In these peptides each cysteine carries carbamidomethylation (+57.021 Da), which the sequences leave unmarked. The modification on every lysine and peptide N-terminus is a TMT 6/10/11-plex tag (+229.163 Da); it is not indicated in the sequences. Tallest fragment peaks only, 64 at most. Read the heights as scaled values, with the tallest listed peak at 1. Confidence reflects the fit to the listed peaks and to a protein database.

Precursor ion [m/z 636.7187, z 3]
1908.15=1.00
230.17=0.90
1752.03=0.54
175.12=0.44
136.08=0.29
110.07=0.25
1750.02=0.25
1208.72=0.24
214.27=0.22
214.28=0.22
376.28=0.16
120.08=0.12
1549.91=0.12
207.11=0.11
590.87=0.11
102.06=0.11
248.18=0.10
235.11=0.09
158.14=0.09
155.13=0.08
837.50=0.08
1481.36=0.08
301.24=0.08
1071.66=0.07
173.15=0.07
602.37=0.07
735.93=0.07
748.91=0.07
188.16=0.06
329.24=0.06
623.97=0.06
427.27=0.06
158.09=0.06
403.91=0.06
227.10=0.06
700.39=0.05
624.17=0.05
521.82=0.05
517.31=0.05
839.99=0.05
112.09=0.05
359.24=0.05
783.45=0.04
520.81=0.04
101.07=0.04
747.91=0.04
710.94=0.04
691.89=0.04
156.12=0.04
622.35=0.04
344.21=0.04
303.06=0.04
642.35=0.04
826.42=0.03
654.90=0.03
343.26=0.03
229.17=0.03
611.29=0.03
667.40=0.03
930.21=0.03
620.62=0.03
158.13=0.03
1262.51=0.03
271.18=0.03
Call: LQNKEHVIEALR
Reliability: 99%
Molecular formula: C79[13C]8H148N22[15N]2O23
Precursor error: -0.8 ppm
Matched intensity: 47%
Bond coverage: 6 of 11
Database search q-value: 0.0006
Source protein: Large ribosomal subunit protein uL16 (RPL10, P27635)
Location: 142-153
Neutral mass: 1907.134 Da
Residues the ladder does not order: Q2-E5, V7-I8, A10-L11
Peak annotations: p at 1908.15, cleaved tag at 230.17, y_1 at 175.12, imm(H) at 110.07, b_6 at 1208.72, b_9 at 1549.91, imm(E) at 102.06, y_7 at 837.50, b_5 at 1071.66, y_1-NH3 at 158.09, imm(R-NH3) at 112.09, y_3 at 359.24, y_11++ at 783.45, imm(Q) at 101.07, b_8++ at 710.94, b_1 at 343.26, y_2-NH3 at 271.18

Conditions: Organism: Homo sapiens. Recorded for this sample: strain: iPSC line with NKX2-1 GFP and SFTPC tdTomato reporters; material: iPSC-derived alveolar epithelial type 2 cells; genotype: doxycycline-inducible KRAS G12D in AAVS1; extract: whole proteome; tmt mix: doxycycline vs vehicle. The peptides come from proteins digested with trypsin. The peptides were measured on Q Exactive HF-X. Processing: isotope clusters collapsed and converted to charge 1; other peaks left as measured.